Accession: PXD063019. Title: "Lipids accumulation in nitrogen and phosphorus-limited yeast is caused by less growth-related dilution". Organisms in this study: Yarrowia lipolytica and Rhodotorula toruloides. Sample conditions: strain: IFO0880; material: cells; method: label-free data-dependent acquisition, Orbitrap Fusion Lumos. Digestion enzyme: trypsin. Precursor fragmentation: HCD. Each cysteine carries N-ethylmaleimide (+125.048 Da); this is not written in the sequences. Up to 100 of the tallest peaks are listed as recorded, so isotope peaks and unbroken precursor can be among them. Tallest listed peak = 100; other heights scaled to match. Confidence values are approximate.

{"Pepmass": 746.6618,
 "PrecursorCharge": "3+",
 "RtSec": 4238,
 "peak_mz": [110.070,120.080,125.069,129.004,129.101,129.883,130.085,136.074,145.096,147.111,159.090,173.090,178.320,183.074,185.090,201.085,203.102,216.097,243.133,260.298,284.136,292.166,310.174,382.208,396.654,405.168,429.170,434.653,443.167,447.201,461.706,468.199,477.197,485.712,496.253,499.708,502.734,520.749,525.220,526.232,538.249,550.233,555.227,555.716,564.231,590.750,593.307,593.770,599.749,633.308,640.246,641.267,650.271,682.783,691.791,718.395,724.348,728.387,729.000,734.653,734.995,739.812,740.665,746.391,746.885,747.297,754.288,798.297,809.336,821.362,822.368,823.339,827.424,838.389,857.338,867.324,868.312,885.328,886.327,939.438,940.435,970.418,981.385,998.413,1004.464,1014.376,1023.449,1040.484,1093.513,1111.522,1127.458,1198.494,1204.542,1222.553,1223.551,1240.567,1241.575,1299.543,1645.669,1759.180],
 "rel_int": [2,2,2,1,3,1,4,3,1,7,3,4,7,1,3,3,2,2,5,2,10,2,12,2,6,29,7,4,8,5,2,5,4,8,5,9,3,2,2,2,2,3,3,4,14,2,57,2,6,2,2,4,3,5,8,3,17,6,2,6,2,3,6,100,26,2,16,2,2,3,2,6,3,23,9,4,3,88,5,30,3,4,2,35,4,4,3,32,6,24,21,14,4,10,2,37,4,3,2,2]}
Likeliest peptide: SGWHGDNMIEATTNMPWYK [0.99]
Modifications: none; Calculated mass: 2236.9670 Da; Mass error: -1.5 ppm; Matched intensity: 70%; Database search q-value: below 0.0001; Neutral mass: 2236.964 Da; Order not shown by the fragments: S1-H4
Annotated peaks: 110.070 [immonium H]; 129.101 [y1-H2O]; 130.085 [y1-NH3]; 136.074 [immonium Y]; 145.096 [internal AT-CO]; 147.111 [y1]; 159.090 [immonium W]; 173.090 [internal AT]; 183.074 [internal EA-H2O]; 185.090 [internal TT-H2O]; 201.085 [internal EA]; 203.102 [internal TT]; 216.097 [internal TN]; 243.133 [internal IE]; 284.136 [internal PW]; 292.166 [y2-H2O]; 310.174 [y2]; 434.653 [b8-NH3(2+)]; 443.167 [b8(2+)]; 447.201 [internal PWY]; 461.706 [y7-NH3(2+)]; 468.199 [b4]; 496.253 [y3]; 499.708 [b9(2+)]; 520.749 [y8(2+)]; 525.220 [b5]; 555.227 [b10-H2O(2+)]; 555.716 [b10-NH3(2+)]; 564.231 [b10(2+)]; 590.750 [b11-H2O(2+)]; 593.307 [y4]; 599.749 [b11(2+)]; 640.246 [b6]; 641.267 [b12-H2O(2+)]; 650.271 [b12(2+)]; 691.791 [b13-H2O(2+)]; 724.348 [y5]; 740.665 [precursor-H2O(3+)]; 754.288 [b7]; 821.362 [y6-NH3]; 822.368 [y6-NH3 isotope]; 823.339 [b15(2+)]; 838.389 [y6]; 857.338 [a8]; 867.324 [b8-H2O]; 868.312 [b8-NH3]; 885.328 [b8]; 886.327 [b8 isotope]; 939.438 [y7]; 940.435 [y7 isotope]; 970.418 [a9]; 981.385 [b9-NH3]; 998.413 [b9]; 1023.449 [y8-NH3]; 1040.484 [y8]; 1093.513 [y9-H2O]; 1111.522 [y9]; 1127.458 [b10]; 1198.494 [b11]; 1222.553 [y10-H2O]; 1223.551 [y10-H2O isotope]; 1240.567 [y10]; 1241.575 [y10 isotope]; 1299.543 [b12]; 1645.669 [b15]